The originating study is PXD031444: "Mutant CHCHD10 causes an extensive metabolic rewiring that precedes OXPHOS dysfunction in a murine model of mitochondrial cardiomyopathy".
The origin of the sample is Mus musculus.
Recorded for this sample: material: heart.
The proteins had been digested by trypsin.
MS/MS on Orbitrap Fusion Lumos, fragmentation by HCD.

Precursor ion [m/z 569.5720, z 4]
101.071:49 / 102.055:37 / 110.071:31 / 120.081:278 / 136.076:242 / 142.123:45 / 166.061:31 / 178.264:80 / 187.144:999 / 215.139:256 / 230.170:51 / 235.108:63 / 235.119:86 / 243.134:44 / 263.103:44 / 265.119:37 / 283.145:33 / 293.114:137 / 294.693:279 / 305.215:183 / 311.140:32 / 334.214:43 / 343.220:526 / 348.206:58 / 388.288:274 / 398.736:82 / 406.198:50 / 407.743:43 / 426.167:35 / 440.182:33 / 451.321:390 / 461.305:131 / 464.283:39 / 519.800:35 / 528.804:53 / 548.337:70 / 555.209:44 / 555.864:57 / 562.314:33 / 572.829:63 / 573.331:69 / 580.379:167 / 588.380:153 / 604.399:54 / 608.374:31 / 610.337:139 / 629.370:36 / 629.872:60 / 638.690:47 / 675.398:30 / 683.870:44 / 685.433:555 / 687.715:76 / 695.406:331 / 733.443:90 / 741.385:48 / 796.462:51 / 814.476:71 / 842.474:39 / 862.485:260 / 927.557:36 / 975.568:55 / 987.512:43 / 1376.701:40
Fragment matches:
mz,ion
451.321,y1
588.380,y2
294.693,y2^2
685.433,y3
343.220,y3^2
814.476,y4
407.743,y4^2
927.557,y5
464.283,y5^2
683.870,y8^2
741.385,y9^2
638.690,y10^3
687.715,y11^3
215.139,b2
528.804,b6^2
610.337,b7^2
796.462,y4-H2O
398.736,y4-H2O^2
519.800,b6-H2O^2
187.144,a2
334.214,a3
235.108,internal DF-CO
235.119,internal PH
243.134,internal EL
263.103,internal DF
265.119,internal YE-CO
283.145,internal FY-CO
293.114,internal YE
311.140,internal FY
406.198,internal YEL
426.167,internal DFY
440.182,internal FYE
548.337,internal K[TMTpro]D
555.209,internal DFYE
580.379,internal FK[TMTpro]
695.406,internal FK[TMTpro]D
842.474,internal FK[TMTpro]DF
102.055,Imm-E
110.071,Imm-H
120.081,Imm-F
136.076,Imm-Y
305.215,cleaved tag
Candidates: {"TIFK[TMTpro]DFYELEPHK[TMTpro]": "confident, 99%"}
Modified residues: a TMTpro tag on K4 and a TMTpro tag on K13; Elemental formula: C96[13C]14H165N19[15N]4O28; Monoisotopic mass: 2274.2546 Da; Error: +1.9 ppm; Backbone bonds with an ion: 11 of 12